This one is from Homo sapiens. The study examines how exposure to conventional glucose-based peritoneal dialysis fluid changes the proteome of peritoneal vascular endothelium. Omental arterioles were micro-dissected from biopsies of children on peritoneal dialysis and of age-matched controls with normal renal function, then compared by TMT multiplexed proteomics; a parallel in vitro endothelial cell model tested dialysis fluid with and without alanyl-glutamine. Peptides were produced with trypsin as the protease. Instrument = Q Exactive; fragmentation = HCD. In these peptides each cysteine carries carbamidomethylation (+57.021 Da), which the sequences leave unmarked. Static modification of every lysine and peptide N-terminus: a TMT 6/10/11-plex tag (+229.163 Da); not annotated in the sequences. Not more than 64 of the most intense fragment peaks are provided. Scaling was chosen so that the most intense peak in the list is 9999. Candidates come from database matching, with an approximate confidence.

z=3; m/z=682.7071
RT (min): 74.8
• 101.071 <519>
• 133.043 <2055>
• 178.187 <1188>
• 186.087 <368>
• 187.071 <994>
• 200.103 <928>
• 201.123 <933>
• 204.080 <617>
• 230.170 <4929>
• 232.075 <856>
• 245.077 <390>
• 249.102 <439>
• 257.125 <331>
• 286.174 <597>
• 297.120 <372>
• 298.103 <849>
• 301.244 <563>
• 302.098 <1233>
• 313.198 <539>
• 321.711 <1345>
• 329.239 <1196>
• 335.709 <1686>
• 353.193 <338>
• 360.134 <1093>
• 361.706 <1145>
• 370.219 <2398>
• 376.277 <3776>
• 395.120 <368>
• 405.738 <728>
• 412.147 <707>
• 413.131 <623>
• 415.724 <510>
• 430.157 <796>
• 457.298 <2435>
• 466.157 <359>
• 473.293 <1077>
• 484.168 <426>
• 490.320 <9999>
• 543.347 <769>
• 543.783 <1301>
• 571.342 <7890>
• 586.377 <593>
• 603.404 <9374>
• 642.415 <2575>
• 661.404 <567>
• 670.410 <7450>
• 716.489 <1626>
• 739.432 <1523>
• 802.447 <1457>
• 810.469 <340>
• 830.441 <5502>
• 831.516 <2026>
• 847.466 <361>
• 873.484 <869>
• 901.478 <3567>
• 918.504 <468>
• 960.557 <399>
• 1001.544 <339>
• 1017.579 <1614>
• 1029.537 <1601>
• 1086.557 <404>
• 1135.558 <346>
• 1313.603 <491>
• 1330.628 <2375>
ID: VQNVCAQGEDILNK
Posterior probability: 0.99
Modifications: only the fixed ones
Chemical formula: C81[13C]8H150N22[15N]2O28S
Theoretical neutral mass: 2045.0981 Da
Precursor error: +0.7 ppm
Matched intensity: 81%
Bond coverage: 13 of 13
Taxon: Homo sapiens
Neutral mass: 2045.099 Da
Order taken from the database: none
Interpreted peaks: immonium Q = 101.07 | immonium C(cam) = 133.04 | int QG = 186.09 | int GE = 187.07 | int AQ = 200.10 | int CA-CO = 204.08 | whole tag = 230.17 | int CA = 232.08 | int ED = 245.08 | int AQG = 257.13 | a(1) = 301.24 | int GED = 302.10 | b(1) = 329.24 | int CAQ = 360.13 | y(1) = 376.28 | int QGED = 430.16 | b(2) = 457.30 | y(2)-NH3 = 473.29 | y(2) = 490.32 | a(3) = 543.35 | b(3) = 571.34 | y(3)-NH3 = 586.38 | y(3) = 603.40 | a(4) = 642.42 | b(4) = 670.41 | y(4) = 716.49 | a(5) = 802.45 | b(5) = 830.44 | y(5) = 831.52 | a(6) = 873.48 | b(6) = 901.48 | y(6) = 960.56 | a(7) = 1001.54 | y(7) = 1017.58 | b(7) = 1029.54 | b(8) = 1086.56 | b(10)-NH3 = 1313.60 | b(10) = 1330.63